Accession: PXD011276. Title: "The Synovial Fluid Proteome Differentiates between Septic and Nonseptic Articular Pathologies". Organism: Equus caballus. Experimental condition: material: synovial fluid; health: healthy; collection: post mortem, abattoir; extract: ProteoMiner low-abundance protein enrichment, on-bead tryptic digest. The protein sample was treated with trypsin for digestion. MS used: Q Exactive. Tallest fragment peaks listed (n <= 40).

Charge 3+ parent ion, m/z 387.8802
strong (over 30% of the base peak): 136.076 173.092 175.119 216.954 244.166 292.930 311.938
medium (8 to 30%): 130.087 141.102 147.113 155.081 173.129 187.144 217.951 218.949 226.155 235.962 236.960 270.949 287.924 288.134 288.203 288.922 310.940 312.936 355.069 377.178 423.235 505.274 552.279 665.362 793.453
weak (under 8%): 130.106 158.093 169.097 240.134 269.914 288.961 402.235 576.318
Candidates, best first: {"AEPAKIETFR": "almost certain, 99%"}
Chemical formula: C52H84N14O16
Calculated monoisotopic mass: 1160.6190 Da
Precursor error: -0.2 ppm
Share of listed intensity explained: 18%
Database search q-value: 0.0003
Precursor neutral mass: 1160.619 Da
Order taken from the database: A1-A4, T8-F9
Fragment ions: 158.093 is y1-NH3; 173.092 is a2; 175.119 is y1; 240.134 is b5-H2O^2; 423.235 is y3; 552.279 is y4; 665.362 is y5; 793.453 is y6